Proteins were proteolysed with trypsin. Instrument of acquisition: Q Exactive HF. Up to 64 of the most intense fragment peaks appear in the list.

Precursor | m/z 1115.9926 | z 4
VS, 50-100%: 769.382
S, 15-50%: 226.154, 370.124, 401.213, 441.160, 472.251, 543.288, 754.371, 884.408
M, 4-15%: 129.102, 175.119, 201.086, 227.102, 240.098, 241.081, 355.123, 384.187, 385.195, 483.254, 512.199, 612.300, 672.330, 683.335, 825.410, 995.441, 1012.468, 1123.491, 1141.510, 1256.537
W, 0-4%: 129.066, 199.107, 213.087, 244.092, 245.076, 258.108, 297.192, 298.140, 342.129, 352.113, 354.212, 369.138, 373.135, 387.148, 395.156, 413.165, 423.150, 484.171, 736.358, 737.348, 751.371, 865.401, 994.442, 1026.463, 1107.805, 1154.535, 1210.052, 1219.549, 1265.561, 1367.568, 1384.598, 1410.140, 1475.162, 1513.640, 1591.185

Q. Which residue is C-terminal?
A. R, arginine.

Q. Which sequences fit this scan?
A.
1) [Gln->pyro-Glu]-QEEAAPKQEEAAPKQEQEREQGSEQEEQDEQDPEAAPER (99%)

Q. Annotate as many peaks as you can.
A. 175.12 = y(1); 401.21 = y(3); 472.25 = y(4); 543.29 = y(5); 672.33 = y(6); 769.38 = y(7); 385.20 = y(7)(2+); 884.41 = y(8); 1012.47 = y(9); 1141.51 = y(10); 1256.54 = y(11); 1384.60 = y(12); 1513.64 = y(13); 241.08 = b(2); 370.12 = b(3); 441.16 = b(4); 512.20 = b(5); 737.35 = b(7); 865.40 = b(8); 994.44 = b(9); 1123.49 = b(10); 1265.56 = b(12); 1410.14 = b(25)(2+); 1026.46 = b(27)(3+); 384.19 = y(3)-NH3; 751.37 = y(7)-H2O; 995.44 = y(9)-NH3; 1367.57 = y(12)-NH3; 352.11 = b(3)-H2O; 423.15 = b(4)-H2O; 213.09 = a(2); 342.13 = a(3); 413.17 = a(4); 199.11 = int PE-CO; 201.09 = int EA; 226.15 = int PK; 227.10 = int PE; 240.10 = int QE-H2O; 244.09 = int QD; 245.08 = int DE; 258.11 = int QE; 297.19 = int APK; 298.14 = int PEA; 354.21 = int PKQ; 355.12 = int EQD-H2O; 369.14 = int QEE-H2O; 373.14 = int EQD; 387.15 = int QEE; 483.25 = int PKQE; 612.30 = int PKQEE; 683.34 = int PKQEEA